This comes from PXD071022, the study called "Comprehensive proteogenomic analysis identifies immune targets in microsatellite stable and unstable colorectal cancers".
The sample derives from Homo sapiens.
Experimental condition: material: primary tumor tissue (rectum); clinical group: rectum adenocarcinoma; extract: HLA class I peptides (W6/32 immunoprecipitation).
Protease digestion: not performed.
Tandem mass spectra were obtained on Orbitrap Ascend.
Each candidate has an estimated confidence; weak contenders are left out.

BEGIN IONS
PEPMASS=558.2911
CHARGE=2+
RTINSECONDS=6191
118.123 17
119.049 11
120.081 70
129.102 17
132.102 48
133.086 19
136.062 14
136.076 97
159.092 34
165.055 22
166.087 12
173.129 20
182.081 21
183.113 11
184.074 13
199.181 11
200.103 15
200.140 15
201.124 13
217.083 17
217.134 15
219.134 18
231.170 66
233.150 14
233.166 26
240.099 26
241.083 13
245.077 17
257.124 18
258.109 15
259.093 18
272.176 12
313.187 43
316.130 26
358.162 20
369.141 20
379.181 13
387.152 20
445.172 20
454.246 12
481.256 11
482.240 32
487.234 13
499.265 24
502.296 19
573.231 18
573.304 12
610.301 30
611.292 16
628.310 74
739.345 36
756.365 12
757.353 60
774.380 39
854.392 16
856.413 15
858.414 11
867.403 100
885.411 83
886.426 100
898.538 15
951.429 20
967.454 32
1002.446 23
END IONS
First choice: QALWEEQVL
Posterior probability: 0.99
PTMs: none
Precursor error: +1.6 ppm
Cleavages seen: 7 of 8
Protein: Mitochondrial import inner membrane translocase subunit Tim29 (TIMM29, Q9BSF4)
Location: 229-237
Protein's organism: Homo sapiens
Observed mass: 1114.568 Da
Order not shown by the fragments: Q1-A2
What each peak is: b7-18 867.403, b7 885.411, b5 628.310, y2 231.170, b6 757.353, y1 132.102, b3 313.187, b6-18 739.345, W immonium 159.092, b4-17 482.240, b8-17 967.454, b5-18 610.301, int. EQ-18 240.099, int. WE 316.130, b4 499.265, int. EEQ-18 369.141, int. WEE 445.172, int. EEQ 387.152, int. EE 259.093, int. WEEQ 573.231, int. EQ 258.109, b2 200.103, int. EE-18 241.083, b4-18 481.256